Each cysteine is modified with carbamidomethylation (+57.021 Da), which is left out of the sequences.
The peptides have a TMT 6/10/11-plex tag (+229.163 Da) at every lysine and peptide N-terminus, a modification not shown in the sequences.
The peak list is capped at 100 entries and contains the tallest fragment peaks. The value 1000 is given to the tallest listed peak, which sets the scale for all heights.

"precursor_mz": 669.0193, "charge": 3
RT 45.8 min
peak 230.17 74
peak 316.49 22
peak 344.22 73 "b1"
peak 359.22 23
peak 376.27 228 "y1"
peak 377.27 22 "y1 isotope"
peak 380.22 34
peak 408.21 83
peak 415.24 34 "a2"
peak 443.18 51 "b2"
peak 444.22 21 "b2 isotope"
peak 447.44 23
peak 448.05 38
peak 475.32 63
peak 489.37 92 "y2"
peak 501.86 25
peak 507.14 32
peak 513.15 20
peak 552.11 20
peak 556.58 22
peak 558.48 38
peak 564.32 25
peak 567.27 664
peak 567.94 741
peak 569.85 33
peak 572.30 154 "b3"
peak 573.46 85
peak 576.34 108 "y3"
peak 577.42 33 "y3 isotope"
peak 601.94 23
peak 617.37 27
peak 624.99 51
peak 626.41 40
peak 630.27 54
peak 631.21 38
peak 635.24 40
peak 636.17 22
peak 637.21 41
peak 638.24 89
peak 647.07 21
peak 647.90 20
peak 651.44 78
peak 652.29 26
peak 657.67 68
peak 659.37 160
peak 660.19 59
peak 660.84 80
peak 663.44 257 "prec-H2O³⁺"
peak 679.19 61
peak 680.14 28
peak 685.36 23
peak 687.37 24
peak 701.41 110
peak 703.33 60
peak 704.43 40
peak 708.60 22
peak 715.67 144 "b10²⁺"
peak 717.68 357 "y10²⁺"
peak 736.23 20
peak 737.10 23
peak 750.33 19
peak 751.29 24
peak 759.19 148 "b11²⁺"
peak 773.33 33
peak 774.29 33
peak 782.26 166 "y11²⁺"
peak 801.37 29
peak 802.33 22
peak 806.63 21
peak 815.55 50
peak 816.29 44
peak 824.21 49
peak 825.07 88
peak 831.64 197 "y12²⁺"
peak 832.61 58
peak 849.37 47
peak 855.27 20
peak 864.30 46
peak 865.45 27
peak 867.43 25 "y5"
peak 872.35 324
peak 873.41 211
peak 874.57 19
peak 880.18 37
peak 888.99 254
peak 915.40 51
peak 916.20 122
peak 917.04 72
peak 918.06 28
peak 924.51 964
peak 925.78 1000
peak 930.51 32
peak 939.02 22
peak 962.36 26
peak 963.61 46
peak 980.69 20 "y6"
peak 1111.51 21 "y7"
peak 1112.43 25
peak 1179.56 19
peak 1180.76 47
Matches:
  NVEGQDMLYQSLK with a sodium ion in place of a proton (+21.982 Da); the site is not settled (strong)

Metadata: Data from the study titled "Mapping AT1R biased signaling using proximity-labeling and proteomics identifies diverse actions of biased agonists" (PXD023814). Organism(s): Homo sapiens. Experimental condition: material: cells (streptavidin-enriched proximity-labeled proteins); genotype: doxycycline-inducible AT1R-APEX overexpression; extract: biotin-streptavidin enrichment; method: TMT multiplexed labeling, Orbitrap. The digest was prepared with trypsin. Fragmentation method: CID. Fragment tolerance: 0.5 m/z.